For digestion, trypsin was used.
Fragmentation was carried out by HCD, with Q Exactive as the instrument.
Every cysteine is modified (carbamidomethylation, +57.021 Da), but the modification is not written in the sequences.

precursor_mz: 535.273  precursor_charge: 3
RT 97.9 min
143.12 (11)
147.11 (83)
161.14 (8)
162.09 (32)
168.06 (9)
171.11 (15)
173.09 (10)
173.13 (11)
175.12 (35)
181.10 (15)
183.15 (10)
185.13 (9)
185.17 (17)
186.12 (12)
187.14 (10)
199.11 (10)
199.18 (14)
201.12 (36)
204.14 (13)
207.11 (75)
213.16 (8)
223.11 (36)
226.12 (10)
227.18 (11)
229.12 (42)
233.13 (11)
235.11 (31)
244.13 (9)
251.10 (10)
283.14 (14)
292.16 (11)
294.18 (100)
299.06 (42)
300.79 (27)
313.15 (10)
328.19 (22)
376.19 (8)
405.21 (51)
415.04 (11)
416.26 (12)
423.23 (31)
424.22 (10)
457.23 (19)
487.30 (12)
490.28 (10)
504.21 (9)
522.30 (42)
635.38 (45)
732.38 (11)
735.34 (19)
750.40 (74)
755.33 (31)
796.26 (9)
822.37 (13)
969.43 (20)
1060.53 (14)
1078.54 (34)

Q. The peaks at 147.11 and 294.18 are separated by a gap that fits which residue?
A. The difference is 147.07, which corresponds to phenylalanine (F), residue mass 147.07.

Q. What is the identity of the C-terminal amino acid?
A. K, lysine.

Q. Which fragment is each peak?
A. y2+ at 294.18 | y1+ at 147.11 | a2+ at 207.11 | y6+ at 750.40 | y3-H2O+ at 405.21 | y5+ at 635.38 | int DL at 229.12 | y4+ at 522.30 | int SY-CO at 223.11 | int DL-CO at 201.12 | y9+ at 1078.54 | b2+ at 235.11 | y3+ at 423.23 | b6+ at 755.33 | int VDL at 328.19 | b8+ at 969.43 | int LV-CO at 185.17 | y9-H2O+ at 1060.53 | int YK at 292.16 | int SY at 251.10 | int VEF at 376.19 | int LV at 213.16

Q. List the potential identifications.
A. FSYKDNVDLVEFK (high)

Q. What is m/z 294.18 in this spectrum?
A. mz=294.18; ion=y2+; description=the last 2 residues (FK), charge 1+

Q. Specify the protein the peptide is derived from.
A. Arylamine N-acetyltransferase 1 (Nat1, P50297), residues 244 to 256.